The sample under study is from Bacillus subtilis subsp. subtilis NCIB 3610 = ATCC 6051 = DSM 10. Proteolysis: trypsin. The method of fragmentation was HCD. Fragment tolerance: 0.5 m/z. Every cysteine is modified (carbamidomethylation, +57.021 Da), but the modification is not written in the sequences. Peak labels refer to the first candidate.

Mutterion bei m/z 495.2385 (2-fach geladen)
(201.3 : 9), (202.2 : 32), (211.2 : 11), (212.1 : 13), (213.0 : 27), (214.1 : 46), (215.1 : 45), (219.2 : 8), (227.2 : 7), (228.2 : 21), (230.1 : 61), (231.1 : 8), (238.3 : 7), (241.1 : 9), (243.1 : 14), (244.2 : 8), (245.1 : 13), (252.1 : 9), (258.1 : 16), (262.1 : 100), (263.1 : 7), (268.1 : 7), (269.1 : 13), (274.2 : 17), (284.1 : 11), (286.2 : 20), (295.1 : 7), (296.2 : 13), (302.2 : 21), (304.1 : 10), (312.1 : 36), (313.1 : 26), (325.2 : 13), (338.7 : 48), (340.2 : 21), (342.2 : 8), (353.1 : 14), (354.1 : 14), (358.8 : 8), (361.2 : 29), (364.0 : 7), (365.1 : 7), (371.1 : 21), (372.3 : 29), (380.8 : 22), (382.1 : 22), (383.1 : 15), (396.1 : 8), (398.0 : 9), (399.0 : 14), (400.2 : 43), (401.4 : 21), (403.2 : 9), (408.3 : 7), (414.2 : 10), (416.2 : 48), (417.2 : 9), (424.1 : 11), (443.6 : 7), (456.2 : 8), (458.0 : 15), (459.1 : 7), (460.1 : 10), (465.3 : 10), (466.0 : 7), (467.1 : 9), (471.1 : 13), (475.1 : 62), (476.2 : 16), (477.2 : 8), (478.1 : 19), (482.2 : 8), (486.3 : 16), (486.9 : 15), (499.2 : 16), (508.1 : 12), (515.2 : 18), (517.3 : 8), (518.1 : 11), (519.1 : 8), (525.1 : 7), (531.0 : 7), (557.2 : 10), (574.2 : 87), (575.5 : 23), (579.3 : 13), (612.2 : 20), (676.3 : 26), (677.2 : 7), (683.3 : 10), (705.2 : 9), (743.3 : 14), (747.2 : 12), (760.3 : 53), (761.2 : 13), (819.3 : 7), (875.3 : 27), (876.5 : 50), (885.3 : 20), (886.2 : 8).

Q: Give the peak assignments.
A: {"262.1": "y2", "361.2": "y3", "475.1": "y4", "238.3": "y4²⁺", "574.2": "y5", "760.3": "y6", "875.3": "y7", "230.1": "b2", "416.2": "b3", "515.2": "b4", "212.1": "b2-H2O", "213.0": "b2-NH3", "398.0": "b3-H2O", "399.0": "b3-NH3", "202.2": "a2", "486.3": "prec-H2O²⁺", "417.2": "b3+i", "476.2": "y4+i", "761.2": "y6+i"}

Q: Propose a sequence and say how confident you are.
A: NDWVNVKD
ID confidence: very high, 99%

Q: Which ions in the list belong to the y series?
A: y2, y3, y4, y5, y6 and y7.

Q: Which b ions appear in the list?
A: b2, b3 and b4.

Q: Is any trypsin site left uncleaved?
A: The number of missed sites is 1: after K7.

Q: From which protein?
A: Glutamate 5-kinase 1 (proB, P39820), residues 358 to 365.